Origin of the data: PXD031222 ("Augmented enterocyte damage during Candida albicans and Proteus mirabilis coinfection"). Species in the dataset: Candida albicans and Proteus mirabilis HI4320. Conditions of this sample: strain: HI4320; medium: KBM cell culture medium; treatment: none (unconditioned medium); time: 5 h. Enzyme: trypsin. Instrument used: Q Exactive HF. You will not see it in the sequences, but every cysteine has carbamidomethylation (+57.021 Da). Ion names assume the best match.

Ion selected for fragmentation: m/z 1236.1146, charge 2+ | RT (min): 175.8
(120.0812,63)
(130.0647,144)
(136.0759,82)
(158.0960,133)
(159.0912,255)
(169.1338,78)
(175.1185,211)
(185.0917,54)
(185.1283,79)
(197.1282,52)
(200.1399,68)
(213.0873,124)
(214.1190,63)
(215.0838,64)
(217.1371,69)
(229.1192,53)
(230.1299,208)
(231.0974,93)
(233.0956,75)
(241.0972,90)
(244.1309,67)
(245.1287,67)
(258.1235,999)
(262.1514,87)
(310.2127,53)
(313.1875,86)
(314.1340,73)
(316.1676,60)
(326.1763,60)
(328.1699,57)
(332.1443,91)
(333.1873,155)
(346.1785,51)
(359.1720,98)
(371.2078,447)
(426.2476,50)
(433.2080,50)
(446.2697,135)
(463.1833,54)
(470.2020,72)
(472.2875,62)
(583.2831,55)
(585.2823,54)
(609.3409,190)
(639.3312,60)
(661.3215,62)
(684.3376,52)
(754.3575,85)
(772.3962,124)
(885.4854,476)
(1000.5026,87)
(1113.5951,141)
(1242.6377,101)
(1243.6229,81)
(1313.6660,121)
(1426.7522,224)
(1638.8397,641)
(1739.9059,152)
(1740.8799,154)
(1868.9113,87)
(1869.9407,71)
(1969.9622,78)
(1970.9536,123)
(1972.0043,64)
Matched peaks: {"y1": 175.1185, "y2": 262.1514, "y3": 333.1873, "y4": 446.2697, "y5": 609.3409, "y6": 772.3962, "y7": 885.4854, "y8": 1000.5026, "y9": 1113.5951, "y10": 1242.6377, "y11": 1313.6660, "y12": 1426.7522, "y14": 1638.8397, "y15": 1739.9059, "y16": 1868.9113, "y17": 1969.9622, "b2": 258.1235, "b3": 371.2078, "y2-NH3": 245.1287, "y3-NH3": 316.1676, "b5-H2O": 585.2823, "a2": 230.1299, "int PD-CO": 185.0917, "int AL": 185.1283, "int PD": 213.0873, "int MT-H2O": 215.0838, "int DL": 229.1192, "int TE": 231.0974, "int MT": 233.0956, "int TPD": 314.1340, "int LMT-H2O": 328.1699, "int TET": 332.1443, "int LMT": 346.1785, "int MTET": 463.1833, "int PDLAEL": 639.3312, "imm. Y": 136.0759, "imm. W": 159.0912, "y17 13C": 1970.9536}
Candidates, best first:
  WALMTETPDLAELDLYYLASR, 99%
Formula: C113H171N25O35S | Explained intensity: 76% | Bond coverage: 18 of 20 | Species: Proteus mirabilis